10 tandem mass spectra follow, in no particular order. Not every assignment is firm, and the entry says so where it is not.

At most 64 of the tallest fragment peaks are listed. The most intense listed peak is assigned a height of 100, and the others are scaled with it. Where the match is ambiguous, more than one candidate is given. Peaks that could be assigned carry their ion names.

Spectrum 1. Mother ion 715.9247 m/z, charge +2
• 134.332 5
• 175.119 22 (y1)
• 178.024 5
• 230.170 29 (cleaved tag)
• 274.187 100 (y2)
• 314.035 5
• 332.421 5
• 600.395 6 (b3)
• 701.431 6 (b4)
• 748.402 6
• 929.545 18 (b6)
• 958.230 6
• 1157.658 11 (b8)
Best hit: K[TMT6plex]LETLDLDVR, 0.50 / [TMT6plex]-KLETLDLDVR, 0.40
The fragments leave the site open.

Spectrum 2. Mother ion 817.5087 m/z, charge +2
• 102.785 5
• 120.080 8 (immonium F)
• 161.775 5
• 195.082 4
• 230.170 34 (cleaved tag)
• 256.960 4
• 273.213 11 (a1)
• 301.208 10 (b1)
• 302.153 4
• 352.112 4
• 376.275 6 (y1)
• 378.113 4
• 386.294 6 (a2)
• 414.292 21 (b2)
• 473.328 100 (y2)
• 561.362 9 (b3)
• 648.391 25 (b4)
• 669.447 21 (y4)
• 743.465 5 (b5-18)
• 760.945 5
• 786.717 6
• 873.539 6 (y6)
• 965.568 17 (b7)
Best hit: [TMT6plex]-ALFSIGFPVPK[TMT6plex], 0.99

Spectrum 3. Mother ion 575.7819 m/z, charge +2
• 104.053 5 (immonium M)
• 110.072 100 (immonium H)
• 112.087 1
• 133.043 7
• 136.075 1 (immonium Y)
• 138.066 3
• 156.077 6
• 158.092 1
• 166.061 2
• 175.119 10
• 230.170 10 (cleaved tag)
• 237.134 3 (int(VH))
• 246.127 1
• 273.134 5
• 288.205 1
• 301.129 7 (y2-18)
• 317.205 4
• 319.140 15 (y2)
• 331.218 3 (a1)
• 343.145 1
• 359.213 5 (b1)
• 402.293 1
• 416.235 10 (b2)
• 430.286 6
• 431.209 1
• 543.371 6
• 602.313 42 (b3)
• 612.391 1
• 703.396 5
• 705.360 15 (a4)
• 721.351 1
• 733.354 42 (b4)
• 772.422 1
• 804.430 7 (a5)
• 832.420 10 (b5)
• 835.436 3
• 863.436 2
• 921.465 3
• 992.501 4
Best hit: [TMT6plex]-EGWMVHY, 0.90

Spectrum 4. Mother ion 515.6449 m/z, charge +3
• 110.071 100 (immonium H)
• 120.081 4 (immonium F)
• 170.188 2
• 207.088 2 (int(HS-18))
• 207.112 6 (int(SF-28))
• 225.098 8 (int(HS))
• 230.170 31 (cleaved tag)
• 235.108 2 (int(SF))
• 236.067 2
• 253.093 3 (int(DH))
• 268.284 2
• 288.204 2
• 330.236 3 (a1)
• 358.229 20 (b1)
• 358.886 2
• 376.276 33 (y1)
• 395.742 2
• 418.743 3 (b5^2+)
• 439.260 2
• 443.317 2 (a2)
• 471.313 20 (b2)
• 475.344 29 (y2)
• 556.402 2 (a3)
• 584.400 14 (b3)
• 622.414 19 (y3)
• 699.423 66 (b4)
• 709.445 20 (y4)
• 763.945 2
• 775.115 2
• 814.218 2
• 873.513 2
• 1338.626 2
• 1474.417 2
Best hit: [TMT6plex]-QLLDHSFVK[TMT6plex], 0.99

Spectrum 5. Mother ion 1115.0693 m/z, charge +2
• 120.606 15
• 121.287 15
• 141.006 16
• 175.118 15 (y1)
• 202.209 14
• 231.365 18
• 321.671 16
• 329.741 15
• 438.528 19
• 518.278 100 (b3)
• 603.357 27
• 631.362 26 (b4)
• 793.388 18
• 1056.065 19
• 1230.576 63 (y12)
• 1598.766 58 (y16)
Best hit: [TMT6plex]-NSSIPSALPEPMTASEAAAR, 0.60 / another sequence or form, 0.40

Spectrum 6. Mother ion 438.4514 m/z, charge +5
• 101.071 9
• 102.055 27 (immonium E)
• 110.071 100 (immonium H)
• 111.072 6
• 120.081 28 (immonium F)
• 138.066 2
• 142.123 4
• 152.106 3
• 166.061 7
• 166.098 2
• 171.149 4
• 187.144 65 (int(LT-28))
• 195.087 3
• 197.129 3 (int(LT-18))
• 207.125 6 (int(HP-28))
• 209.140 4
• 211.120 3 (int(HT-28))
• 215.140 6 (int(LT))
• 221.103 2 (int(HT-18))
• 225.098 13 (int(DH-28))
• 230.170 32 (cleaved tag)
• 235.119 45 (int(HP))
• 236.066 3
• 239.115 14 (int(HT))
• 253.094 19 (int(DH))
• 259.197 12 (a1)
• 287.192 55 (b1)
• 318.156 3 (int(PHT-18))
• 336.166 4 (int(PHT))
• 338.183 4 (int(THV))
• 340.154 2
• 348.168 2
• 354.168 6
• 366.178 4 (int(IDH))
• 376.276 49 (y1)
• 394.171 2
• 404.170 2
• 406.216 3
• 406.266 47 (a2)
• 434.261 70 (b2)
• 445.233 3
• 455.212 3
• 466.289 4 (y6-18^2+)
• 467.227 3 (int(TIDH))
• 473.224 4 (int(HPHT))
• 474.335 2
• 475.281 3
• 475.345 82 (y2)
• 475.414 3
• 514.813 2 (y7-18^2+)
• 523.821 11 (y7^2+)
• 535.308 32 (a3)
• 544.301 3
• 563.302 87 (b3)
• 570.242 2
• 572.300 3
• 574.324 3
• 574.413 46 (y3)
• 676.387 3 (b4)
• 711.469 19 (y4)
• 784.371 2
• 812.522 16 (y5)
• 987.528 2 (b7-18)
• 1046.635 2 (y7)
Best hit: [TMT6plex]-GFELTIDHPHTHVVK[TMT6plex], 0.99

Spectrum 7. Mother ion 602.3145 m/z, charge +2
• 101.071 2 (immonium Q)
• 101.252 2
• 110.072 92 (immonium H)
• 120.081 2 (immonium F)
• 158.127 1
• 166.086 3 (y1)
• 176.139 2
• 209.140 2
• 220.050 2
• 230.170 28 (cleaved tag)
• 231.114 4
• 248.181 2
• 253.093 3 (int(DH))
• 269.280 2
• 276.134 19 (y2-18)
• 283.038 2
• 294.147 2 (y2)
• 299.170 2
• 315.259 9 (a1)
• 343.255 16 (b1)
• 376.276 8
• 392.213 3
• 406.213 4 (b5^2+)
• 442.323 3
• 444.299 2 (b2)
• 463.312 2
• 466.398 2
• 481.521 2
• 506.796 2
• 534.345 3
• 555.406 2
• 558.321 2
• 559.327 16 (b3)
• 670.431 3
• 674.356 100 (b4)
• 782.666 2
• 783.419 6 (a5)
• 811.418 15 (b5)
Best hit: [TMT6plex]-LTDDHVQF, 0.99

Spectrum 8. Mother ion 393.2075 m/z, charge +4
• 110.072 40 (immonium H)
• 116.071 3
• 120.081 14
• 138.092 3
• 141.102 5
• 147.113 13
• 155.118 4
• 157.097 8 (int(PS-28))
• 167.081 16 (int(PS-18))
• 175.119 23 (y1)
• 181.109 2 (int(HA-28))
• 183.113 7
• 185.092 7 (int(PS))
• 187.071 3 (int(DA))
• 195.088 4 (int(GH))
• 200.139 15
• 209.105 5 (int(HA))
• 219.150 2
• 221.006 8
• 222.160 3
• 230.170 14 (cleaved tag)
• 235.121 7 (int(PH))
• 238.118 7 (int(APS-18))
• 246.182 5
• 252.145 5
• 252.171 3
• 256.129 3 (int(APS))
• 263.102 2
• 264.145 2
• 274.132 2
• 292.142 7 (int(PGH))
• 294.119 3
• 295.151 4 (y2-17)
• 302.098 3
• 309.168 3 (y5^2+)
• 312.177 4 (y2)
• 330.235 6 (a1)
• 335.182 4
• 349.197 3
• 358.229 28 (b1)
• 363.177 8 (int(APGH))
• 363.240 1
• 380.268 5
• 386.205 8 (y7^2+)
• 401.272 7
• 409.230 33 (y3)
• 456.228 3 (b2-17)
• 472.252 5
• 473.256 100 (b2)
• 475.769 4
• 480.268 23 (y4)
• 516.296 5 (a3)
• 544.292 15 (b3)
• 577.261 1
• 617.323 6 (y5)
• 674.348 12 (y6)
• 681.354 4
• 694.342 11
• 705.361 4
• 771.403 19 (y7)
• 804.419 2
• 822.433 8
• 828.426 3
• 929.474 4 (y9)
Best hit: [TMT6plex]-QDAPSAPGHAPHR, 0.99

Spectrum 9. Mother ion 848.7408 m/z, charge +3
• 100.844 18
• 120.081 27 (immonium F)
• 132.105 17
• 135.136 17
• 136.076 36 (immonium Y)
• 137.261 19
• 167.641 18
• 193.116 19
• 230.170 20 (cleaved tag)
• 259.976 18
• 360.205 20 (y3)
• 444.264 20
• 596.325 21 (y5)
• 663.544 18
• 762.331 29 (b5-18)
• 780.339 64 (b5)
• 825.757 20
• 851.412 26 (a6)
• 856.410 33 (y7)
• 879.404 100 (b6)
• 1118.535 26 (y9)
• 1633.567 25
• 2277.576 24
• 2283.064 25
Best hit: [TMT6plex]-C[Carbamidomethyl]SDTSVIGTEFYVMEHVQGR, 0.90

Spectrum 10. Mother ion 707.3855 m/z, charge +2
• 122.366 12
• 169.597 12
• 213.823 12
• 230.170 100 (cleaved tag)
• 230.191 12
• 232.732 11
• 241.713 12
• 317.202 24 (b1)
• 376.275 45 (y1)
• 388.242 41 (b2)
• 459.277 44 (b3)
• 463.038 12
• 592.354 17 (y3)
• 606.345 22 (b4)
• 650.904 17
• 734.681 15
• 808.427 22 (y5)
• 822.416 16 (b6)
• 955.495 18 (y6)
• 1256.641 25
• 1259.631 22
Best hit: [TMT6plex]-SAAFSESEK[TMT6plex], 0.99

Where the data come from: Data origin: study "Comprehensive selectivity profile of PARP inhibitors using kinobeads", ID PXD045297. Sample organism: Homo sapiens. Lysate mix (HEK293, K-562, placenta, HepG2) incubated with kinobeads and inhibitor dose series (30 uM start, 5-fold dilution); TMT labelled, no offline fractionation, Orbitrap LC-MS/MS. Peptides were produced with trypsin as the protease.